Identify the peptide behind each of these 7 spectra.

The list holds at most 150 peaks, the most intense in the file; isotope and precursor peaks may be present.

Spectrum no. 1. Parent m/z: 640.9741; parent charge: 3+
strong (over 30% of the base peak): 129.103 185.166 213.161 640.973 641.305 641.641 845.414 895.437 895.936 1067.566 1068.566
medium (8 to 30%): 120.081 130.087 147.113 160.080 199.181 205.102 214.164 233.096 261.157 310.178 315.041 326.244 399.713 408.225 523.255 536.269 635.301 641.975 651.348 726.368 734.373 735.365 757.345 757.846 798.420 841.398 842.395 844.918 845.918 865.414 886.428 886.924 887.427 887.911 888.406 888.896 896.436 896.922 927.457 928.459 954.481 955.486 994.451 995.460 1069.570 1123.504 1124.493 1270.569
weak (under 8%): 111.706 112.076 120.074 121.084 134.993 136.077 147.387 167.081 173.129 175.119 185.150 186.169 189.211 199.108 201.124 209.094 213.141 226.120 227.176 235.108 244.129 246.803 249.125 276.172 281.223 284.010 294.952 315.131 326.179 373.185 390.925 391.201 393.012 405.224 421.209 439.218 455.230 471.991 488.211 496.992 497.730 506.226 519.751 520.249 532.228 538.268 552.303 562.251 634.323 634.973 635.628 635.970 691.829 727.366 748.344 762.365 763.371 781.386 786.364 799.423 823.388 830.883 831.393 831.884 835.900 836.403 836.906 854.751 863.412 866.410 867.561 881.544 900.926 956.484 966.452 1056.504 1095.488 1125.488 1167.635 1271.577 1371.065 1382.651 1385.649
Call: MTFRPTMEEFKDFNK, 99%
Backbone bonds with an ion: 12 of 14
Ion assignments: 120.081 immonium F, 121.084 immonium F M+1, 129.103 y(1)-H2O, 130.087 y(1)-NH3, 147.113 y(1), 199.108 int(PT), 205.102 a(2), 233.096 b(2), 244.129 y(2)-NH3, 249.125 int(TF), 261.157 y(2), 276.172 int(FK), 326.179 y(5)^2+, 391.201 y(3)-NH3, 399.713 y(6)^2+, 405.224 int(TFR), 408.225 y(3), 455.230 y(7)-H2O^2+, 497.730 b(8)^2+, 506.226 y(4)-NH3, 519.751 y(8)-H2O^2+, 520.249 y(8)-H2O^2+ M+1, 523.255 y(4), 536.269 b(4), 538.268 int(FKDF), 562.251 b(9)^2+, 634.323 y(5)-NH3, 634.973 precursor-H2O^3+, 635.301 precursor-NH3^3+, 640.973 precursor^3+, 641.305 precursor^3+ M+1, 641.641 precursor^3+ M+2, 641.975 precursor^3+ M+3, 651.348 y(5), 734.373 b(6), 748.344 b(12)-H2O^2+, 757.345 b(12)^2+, 757.846 b(12)^2+ M+1, 762.365 y(12)-H2O^2+, 781.386 y(6)-NH3, 798.420 y(6), 799.423 y(6) M+1, 830.883 b(13)^2+, 835.900 y(13)-H2O^2+, 836.403 y(13)-H2O^2+ M+1, 836.906 y(13)-H2O^2+ M+2, 844.918 y(13)^2+, 845.414 y(13)^2+ M+1, 845.918 y(13)^2+ M+2, 865.414 b(7), 866.410 b(7) M+1, 886.428 y(14)-H2O^2+, 886.924 y(14)-H2O^2+ M+1, 887.427 y(14)-H2O^2+ M+2, 887.911 b(14)^2+, 888.406 b(14)^2+ M+1, 895.437 y(14)^2+, 895.936 y(14)^2+ M+1, 896.436 y(14)^2+ M+2, 927.457 y(7), 928.459 y(7) M+1, 966.452 a(8), 994.451 b(8), 995.460 b(8) M+1, 1056.504 y(8), 1123.504 b(9), 1270.569 b(10), 1271.577 b(10) M+1, 1385.649 y(11)

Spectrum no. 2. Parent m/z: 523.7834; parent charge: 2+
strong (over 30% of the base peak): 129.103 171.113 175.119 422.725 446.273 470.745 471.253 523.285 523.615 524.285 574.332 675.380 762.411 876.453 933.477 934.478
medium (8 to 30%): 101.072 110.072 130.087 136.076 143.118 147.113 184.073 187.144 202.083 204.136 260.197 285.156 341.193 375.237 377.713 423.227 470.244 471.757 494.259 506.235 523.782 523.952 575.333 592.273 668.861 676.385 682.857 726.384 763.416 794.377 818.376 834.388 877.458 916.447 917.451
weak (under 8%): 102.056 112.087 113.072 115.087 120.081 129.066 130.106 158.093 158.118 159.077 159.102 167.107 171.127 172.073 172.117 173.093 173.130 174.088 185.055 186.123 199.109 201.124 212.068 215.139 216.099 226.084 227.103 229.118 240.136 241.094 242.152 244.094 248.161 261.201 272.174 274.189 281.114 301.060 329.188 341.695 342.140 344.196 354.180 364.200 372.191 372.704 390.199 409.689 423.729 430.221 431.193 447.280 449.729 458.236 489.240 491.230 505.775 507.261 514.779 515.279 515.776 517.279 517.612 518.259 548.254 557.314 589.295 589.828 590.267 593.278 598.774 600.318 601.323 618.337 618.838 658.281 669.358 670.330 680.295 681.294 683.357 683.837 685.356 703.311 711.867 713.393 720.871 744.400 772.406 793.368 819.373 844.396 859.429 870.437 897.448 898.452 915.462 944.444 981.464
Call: IGNSTQATVR, 99%
Backbone bonds with an ion: 9 of 9
Ion assignments: 101.072 immonium Q, 112.087 immonium R-NH3, 143.118 a(2), 158.093 y(1)-NH3, 171.113 b(2), 172.073 int(GN), 172.117 b(2) M+1, 173.093 int(AT), 173.130 int(TV-CO), 174.088 int(NS-CO), 175.119 y(1), 184.073 int(NS-H2O), 201.124 int(TV), 202.083 int(NS), 274.189 y(2), 285.156 b(3), 329.188 y(6)-H2O^2+, 344.196 a(4), 354.180 b(4)-H2O, 372.191 b(4), 372.704 y(7)-H2O^2+, 375.237 y(3), 430.221 y(8)-NH3^2+, 446.273 y(4), 447.280 y(4) M+1, 458.236 y(9)-H2O^2+, 514.779 precursor-H2O^2+, 515.279 precursor-H2O^2+ M+1, 515.776 precursor-H2O^2+ M+2, 523.782 precursor^2+, 574.332 y(5), 575.333 y(5) M+1, 675.380 y(6), 676.385 y(6) M+1, 744.400 y(7)-H2O, 762.411 y(7), 763.416 y(7) M+1, 859.429 y(8)-NH3, 876.453 y(8), 877.458 y(8) M+1, 915.462 y(9)-H2O, 916.447 y(9)-NH3, 917.451 y(9)-NH3 M+1, 933.477 y(9), 934.478 y(9) M+1

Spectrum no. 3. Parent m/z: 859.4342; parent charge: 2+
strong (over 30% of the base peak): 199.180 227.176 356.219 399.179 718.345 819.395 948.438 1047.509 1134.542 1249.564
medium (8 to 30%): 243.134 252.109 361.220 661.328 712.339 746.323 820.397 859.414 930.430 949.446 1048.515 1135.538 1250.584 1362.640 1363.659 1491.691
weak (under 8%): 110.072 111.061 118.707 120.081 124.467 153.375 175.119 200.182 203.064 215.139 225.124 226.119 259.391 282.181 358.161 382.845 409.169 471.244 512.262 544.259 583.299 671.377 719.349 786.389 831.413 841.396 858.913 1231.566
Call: LLELDSVETGGQDSVR, 99%
Backbone bonds with an ion: 11 of 15
Ion assignments: 175.119 y(1), 199.180 a(2), 200.182 a(2) M+1, 203.064 int(DS), 215.139 int(LE-CO), 225.124 int(LE-H2O), 227.176 b(2), 243.134 int(LE), 356.219 b(3), 358.161 int(ELD), 361.220 y(3), 471.244 int(LELD), 661.328 y(6), 718.345 y(7), 719.349 y(7) M+1, 819.395 y(8), 820.397 y(8) M+1, 930.430 y(9)-H2O, 948.438 y(9), 949.446 y(9) M+1, 1047.509 y(10), 1048.515 y(10) M+1, 1134.542 y(11), 1135.538 y(11) M+1, 1231.566 y(12)-H2O, 1249.564 y(12), 1362.640 y(13), 1491.691 y(14)

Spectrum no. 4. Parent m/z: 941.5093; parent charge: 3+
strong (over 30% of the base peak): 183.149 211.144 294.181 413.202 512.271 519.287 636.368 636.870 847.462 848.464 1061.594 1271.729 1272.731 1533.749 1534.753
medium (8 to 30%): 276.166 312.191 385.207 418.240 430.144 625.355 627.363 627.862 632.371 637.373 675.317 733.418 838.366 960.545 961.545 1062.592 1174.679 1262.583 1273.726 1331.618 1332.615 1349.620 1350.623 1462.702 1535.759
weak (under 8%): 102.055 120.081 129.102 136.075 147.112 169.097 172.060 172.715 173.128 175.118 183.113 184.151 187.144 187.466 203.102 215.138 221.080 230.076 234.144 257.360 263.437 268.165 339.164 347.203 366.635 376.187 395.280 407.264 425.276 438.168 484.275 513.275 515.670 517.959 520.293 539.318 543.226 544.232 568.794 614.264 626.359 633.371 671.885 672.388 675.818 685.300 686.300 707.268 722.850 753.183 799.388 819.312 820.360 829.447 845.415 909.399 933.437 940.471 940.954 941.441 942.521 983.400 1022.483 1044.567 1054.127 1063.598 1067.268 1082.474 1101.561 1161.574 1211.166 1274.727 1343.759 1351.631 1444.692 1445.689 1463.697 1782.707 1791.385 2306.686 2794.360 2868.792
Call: Q[+0.9840]STLVIAEHANDSLAPITLNTITAATR, 85% or QSTLVIAEHANDSLAPITLNTITAATR picked at isotope +1, 5%
Backbone bonds with an ion: 13 of 26
Ion assignments, taking the likeliest candidate: 102.055 a(1), 169.097 int(AP), 175.118 y(1), 183.149 int(PI-CO), 184.151 int(PI-CO) M+1, 187.144 int(TL-CO), 211.144 int(PI), 215.138 int(TL), 230.076 int(ND), 276.166 y(2), 294.181 int(PIT-H2O), 312.191 int(PIT), 347.203 y(3), 413.202 b(4)-H2O, 418.240 y(4), 425.276 int(PITL), 512.271 b(5)-H2O, 513.275 b(5)-H2O M+1, 519.287 y(5), 520.293 y(5) M+1, 539.318 int(PITLN), 625.355 b(6)-H2O, 626.359 b(6)-H2O M+1, 627.363 y(12)-H2O^2+, 627.862 y(12)-H2O^2+ M+1, 632.371 y(6), 633.371 y(6) M+1, 636.368 y(12)^2+, 636.870 y(12)^2+ M+1, 637.373 y(12)^2+ M+2, 671.885 y(13)^2+, 672.388 y(13)^2+ M+1, 675.317 b(13)-H2O^2+, 675.818 b(13)-H2O^2+ M+1, 733.418 y(7), 847.462 y(8), 848.464 y(8) M+1, 960.545 y(9), 961.545 y(9) M+1, 1044.567 y(10)-NH3, 1061.594 y(10), 1062.592 y(10) M+1, 1063.598 y(10) M+2, 1174.679 y(11), 1271.729 y(12), 1272.731 y(12) M+1, 1273.726 y(12) M+2, 1274.727 y(12) M+3, 1349.620 b(13)-H2O, 1350.623 b(13)-H2O M+1, 1351.631 b(13)-H2O M+2, 1462.702 b(14)-H2O, 1463.697 b(14)-H2O M+1, 1533.749 b(15)-H2O, 1534.753 b(15)-H2O M+1, 1535.759 b(15)-H2O M+2

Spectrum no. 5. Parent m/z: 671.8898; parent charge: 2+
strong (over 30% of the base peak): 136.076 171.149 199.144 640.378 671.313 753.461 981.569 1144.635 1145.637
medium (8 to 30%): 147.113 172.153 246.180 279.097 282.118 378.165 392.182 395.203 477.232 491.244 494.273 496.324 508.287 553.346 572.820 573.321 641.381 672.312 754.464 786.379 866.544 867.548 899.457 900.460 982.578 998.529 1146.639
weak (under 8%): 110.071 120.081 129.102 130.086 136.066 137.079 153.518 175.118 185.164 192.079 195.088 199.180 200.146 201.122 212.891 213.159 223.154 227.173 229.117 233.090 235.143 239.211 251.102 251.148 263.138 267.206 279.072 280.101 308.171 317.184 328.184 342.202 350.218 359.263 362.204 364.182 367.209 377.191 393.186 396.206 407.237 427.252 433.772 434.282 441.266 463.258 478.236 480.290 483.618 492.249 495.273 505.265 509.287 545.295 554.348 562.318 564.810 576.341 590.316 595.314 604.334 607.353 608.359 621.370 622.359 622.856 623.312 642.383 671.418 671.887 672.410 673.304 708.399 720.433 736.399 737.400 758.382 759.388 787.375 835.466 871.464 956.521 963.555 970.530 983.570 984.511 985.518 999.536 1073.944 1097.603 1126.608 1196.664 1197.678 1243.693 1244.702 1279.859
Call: VVYDLLSGHIVK, 99%
Backbone bonds with an ion: 11 of 11
Ion assignments: 110.071 immonium H, 129.102 y(1)-H2O, 130.086 y(1)-NH3, 136.076 immonium Y, 137.079 immonium Y M+1, 147.113 y(1), 171.149 a(2), 172.153 a(2) M+1, 185.164 int(IV-CO), 195.088 int(GH), 199.144 b(2), 199.180 int(LL-CO), 200.146 b(2) M+1, 201.122 int(LS), 213.159 int(IV), 223.154 int(HI-CO), 227.173 int(LL), 229.117 int(DL), 235.143 int(VY-CO), 246.180 y(2), 251.102 int(YD-CO), 251.148 int(HI), 263.138 int(VY), 279.097 int(YD), 280.101 int(YD) M+1, 282.118 int(SGH), 308.171 int(GHI), 342.202 int(DLL), 350.218 int(HIV), 359.263 y(3), 362.204 b(3), 378.165 int(VYD), 392.182 int(YDL), 393.186 int(YDL) M+1, 395.203 int(LSGH), 396.206 int(LSGH) M+1, 407.237 int(GHIV), 433.772 y(8)^2+, 477.232 b(4), 478.236 b(4) M+1, 496.324 y(4), 505.265 int(YDLL), 553.346 y(5), 554.348 y(5) M+1, 562.318 a(5), 572.820 y(10)^2+, 573.321 y(10)^2+ M+1, 590.316 b(5), 622.359 y(11)^2+, 622.856 y(11)^2+ M+1, 640.378 y(6), 641.381 y(6) M+1, 642.383 y(6) M+2, 671.887 precursor^2+, 753.461 y(7), 754.464 y(7) M+1, 866.544 y(8), 867.548 y(8) M+1, 956.521 a(9), 963.555 y(9)-H2O, 981.569 y(9), 982.578 y(9) M+1, 984.511 b(9), 985.518 b(9) M+1, 1097.603 b(10), 1144.635 y(10), 1145.637 y(10) M+1, 1146.639 y(10) M+2, 1196.664 b(11), 1197.678 b(11) M+1, 1243.693 y(11), 1244.702 y(11) M+1

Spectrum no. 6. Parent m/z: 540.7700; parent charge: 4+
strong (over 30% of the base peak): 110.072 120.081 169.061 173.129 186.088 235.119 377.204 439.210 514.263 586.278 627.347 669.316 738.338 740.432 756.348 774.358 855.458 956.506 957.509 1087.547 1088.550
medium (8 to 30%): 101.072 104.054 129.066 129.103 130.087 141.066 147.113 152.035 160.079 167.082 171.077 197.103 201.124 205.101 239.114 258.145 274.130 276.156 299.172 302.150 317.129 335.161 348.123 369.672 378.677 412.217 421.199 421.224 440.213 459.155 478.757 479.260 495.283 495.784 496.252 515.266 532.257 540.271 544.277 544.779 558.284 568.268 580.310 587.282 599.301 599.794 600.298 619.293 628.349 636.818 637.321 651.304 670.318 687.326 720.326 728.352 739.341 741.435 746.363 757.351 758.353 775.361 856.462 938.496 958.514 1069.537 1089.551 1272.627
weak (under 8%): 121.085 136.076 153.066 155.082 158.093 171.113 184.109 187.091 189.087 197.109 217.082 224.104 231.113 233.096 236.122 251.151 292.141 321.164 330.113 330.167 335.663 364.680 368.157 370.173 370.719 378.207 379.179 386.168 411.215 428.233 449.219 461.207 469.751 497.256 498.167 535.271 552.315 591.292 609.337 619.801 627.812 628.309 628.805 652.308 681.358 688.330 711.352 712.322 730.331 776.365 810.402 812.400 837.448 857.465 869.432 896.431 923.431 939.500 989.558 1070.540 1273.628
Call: HPGFFTSIGQMTDLIHTEK picked at isotope +1, 90%
Backbone bonds with an ion: 16 of 18
Ion assignments: 101.072 immonium Q, 104.054 immonium M, 110.072 immonium H, 120.081 immonium F, 121.085 immonium F M+1, 129.103 y(1)-H2O, 130.087 y(1)-NH3, 147.113 y(1), 155.082 int(PG), 158.093 int(GQ-CO), 171.077 int(TS-H2O), 171.113 int(IG), 173.129 int(SI-CO), 186.088 int(GQ), 187.091 int(GQ) M+1, 189.087 int(TS), 201.124 int(SI), 205.101 int(MT-CO), 217.082 int(TD), 233.096 int(MT), 235.119 b(2), 236.122 b(2) M+1, 239.114 int(HT), 251.151 int(IH), 258.145 y(2)-H2O, 274.130 b(3)-H2O, 276.156 y(2), 292.141 b(3), 299.172 int(IGQ), 302.150 int(PGF), 317.129 int(GQM), 330.113 int(MTD-H2O), 330.167 int(TDL), 335.161 b(6)-H2O^2+, 335.663 b(6)-H2O^2+ M+1, 348.123 int(MTD), 368.157 int(HTE), 370.719 y(6)^2+, 377.204 y(3), 378.207 y(3) M+1, 378.677 b(7)-H2O^2+, 379.179 b(7)-H2O^2+ M+1, 411.215 a(4), 421.199 b(4)-H2O, 428.233 y(7)^2+, 439.210 b(4), 440.213 b(4) M+1, 449.219 int(PGFF), 461.207 int(MTDL), 469.751 y(8)-H2O^2+, 478.757 y(8)^2+, 479.260 int(DLIH), 496.252 y(4)-H2O, 497.256 y(4)-H2O M+1, 514.263 y(4), 515.266 y(4) M+1, 535.271 y(9)-H2O^2+, 544.277 y(9)^2+, 544.779 y(9)^2+ M+1, 558.284 a(5), 568.268 b(5)-H2O, 586.278 b(5), 587.282 b(5) M+1, 599.301 y(10)-H2O^2+, 599.794 y(10)-NH3^2+, 600.298 y(10)-NH3^2+ M+1, 609.337 y(5)-H2O, 627.347 y(5), 627.812 y(11)-H2O^2+, 628.309 y(11)-NH3^2+, 628.349 y(5) M+1, 628.805 y(11)-NH3^2+ M+1, 636.818 y(11)^2+, 637.321 y(11)^2+ M+1, 669.316 b(6)-H2O, 670.318 b(6)-H2O M+1, 687.326 b(6), 688.330 b(6) M+1, 740.432 y(6), 741.435 y(6) M+1, 746.363 a(7), 756.348 b(7)-H2O, 757.351 b(7)-H2O M+1, 758.353 b(7)-H2O M+2, 774.358 b(7), 775.361 b(7) M+1, 776.365 b(7) M+2, 837.448 y(7)-H2O, 855.458 y(7), 856.462 y(7) M+1, 857.465 y(7) M+2, 869.432 b(8)-H2O, 938.496 y(8)-H2O, 939.500 y(8)-H2O M+1, 956.506 y(8), 957.509 y(8) M+1, 958.514 y(8) M+2, 1069.537 y(9)-H2O, 1070.540 y(9)-H2O M+1, 1087.547 y(9), 1088.550 y(9) M+1, 1089.551 y(9) M+2, 1272.627 y(11), 1273.628 y(11) M+1

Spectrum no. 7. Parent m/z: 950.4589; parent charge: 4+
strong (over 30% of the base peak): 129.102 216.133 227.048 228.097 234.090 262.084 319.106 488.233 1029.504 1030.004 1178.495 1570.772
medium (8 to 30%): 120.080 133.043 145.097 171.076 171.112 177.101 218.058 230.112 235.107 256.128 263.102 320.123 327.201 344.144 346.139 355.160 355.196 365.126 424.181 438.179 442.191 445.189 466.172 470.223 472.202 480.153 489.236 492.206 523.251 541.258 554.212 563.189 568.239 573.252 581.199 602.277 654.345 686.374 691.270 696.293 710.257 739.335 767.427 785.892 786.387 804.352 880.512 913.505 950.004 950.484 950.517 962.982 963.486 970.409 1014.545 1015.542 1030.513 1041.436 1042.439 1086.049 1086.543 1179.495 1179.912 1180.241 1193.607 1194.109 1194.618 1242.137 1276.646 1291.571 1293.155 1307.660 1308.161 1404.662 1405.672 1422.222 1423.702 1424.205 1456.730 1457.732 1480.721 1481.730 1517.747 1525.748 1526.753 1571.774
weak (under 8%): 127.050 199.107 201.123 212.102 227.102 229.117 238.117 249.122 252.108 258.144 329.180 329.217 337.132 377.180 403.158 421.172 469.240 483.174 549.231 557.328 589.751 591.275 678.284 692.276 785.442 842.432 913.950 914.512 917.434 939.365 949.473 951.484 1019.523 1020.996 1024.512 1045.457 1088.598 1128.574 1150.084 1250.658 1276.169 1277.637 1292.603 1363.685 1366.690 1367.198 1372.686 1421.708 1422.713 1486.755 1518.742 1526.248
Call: TC[+57.0215]GFDFTGAVEDISKIPEQSVLLLHAC[+57.0215]AHNPTGVD, 99%
Backbone bonds with an ion: 20 of 34
Ion assignments: 120.080 immonium F, 133.043 immonium C(cam), 212.102 int(TGA-H2O), 230.112 int(TGA), 234.090 a(2), 238.117 int(PTG-H2O), 256.128 int(PTG), 258.144 int(TGV), 262.084 b(2), 319.106 b(3), 320.123 int(GFD), 329.180 int(TGAV), 329.217 int(ISK), 344.144 int(VED), 355.160 int(PEQ), 355.196 int(PTGV), 365.126 int(C[+57.0215]GF), 377.180 int(FTGA), 421.172 int(DFTG), 438.179 a(4), 442.191 int(PEQS), 445.189 int(EDIS), 466.172 b(4), 470.223 y(5)-H2O, 480.153 int(C[+57.0215]GFD), 483.174 int(C[+57.0215]AHN), 488.233 y(5), 489.236 y(5) M+1, 541.258 int(PEQSV), 563.189 b(5)-H2O, 581.199 b(5), 589.751 y(11)^2+, 602.277 y(6), 654.345 int(PEQSVL), 710.257 b(6)-H2O, 739.335 y(7), 939.365 b(9)-H2O, 970.409 y(9), 1020.996 y(19)-NH3^2+, 1024.512 y(29)^3+, 1029.504 y(19)^2+, 1030.004 y(19)^2+ M+1, 1030.513 y(19)^2+ M+2, 1041.436 y(10), 1042.439 y(10) M+1, 1086.049 y(20)^2+, 1086.543 y(20)^2+ M+1, 1150.084 y(21)^2+, 1178.495 y(11), 1179.495 y(11) M+1, 1179.912 y(33)^3+, 1180.241 y(33)^3+ M+1, 1193.607 y(22)^2+, 1194.109 y(22)^2+ M+1, 1194.618 y(22)^2+ M+2, 1291.571 y(12), 1307.660 y(24)^2+, 1308.161 y(24)^2+ M+1, 1404.662 y(13), 1405.672 y(13) M+1, 1421.708 y(26)^2+, 1422.222 y(26)^2+ M+1, 1422.713 y(26)^2+ M+2, 1517.747 y(14), 1518.742 y(14) M+1

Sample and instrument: The origin of the sample is Homo sapiens. Method used for fragmentation: HCD.